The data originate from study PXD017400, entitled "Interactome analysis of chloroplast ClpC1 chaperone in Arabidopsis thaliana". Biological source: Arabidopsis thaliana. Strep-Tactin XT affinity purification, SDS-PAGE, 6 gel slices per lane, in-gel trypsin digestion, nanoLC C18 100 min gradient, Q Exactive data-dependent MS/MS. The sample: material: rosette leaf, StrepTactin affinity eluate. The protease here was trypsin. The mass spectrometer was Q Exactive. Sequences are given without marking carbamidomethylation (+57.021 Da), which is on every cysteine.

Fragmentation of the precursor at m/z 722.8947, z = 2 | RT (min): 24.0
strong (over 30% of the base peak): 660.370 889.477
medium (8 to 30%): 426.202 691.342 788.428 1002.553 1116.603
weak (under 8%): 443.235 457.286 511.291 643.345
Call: LGASNITQPSLSTR
ID confidence: 0.90
Modifications: none
Chemical formula: C60H105N19O22
Monoisotopic mass: 1443.7682 Da
Intensity explained: 88%
Cleavages seen: 5 of 13
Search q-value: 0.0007
Measured neutral mass: 1443.775 Da
Order not shown by the fragments: L1-S4, P9-R14
Assigned peaks: {"y6": 660.370, "y7": 788.428, "y8": 889.477, "y9": 1002.553, "y10": 1116.603, "y6-NH3": 643.345, "b5-NH3": 426.202}